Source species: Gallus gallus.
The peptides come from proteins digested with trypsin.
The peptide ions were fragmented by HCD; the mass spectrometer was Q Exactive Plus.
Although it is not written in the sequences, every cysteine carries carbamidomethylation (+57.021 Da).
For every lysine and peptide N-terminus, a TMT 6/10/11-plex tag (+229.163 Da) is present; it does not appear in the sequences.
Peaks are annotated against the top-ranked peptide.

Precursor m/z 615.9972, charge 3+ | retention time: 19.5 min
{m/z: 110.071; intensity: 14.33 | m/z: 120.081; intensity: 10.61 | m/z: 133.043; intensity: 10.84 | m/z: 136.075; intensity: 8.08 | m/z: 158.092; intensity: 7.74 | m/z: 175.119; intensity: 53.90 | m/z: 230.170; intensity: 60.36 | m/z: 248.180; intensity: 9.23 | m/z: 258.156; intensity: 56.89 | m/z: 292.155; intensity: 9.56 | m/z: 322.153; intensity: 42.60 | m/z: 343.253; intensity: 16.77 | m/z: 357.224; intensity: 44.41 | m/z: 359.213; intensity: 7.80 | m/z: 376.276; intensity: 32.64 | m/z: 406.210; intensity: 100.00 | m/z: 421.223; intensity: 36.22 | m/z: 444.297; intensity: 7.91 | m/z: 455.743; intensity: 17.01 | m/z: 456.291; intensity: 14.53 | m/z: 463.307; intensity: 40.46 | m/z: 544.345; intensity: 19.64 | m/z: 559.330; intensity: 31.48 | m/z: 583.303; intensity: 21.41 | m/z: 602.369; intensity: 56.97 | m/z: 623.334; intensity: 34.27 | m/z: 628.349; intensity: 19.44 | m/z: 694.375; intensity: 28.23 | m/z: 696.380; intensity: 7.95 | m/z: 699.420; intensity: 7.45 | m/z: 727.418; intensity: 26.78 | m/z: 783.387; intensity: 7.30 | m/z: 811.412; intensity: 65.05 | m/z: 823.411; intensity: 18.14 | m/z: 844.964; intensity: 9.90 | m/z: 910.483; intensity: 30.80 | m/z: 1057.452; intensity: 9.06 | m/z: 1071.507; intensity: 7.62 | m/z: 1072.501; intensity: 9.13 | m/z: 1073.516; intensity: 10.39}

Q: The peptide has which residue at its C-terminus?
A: It is lysine (K).

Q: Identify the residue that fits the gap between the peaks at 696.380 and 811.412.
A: Observed difference: 115.032. Matching residue: aspartate (D). Residue mass: 115.027.

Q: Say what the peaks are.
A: 376.276: y1, 463.307: y2, 623.334: y3, 694.375: y4, 823.411: y5, 583.303: b3, 292.155: b3^2+, 696.380: b4, 811.412: b5, 406.210: b5^2+, 910.483: b6, 455.743: b6^2+, 110.071: H immonium, 133.043: C(cam) immonium, 230.170: cleaved tag

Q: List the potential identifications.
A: HTDIDVLEACSK - 0.99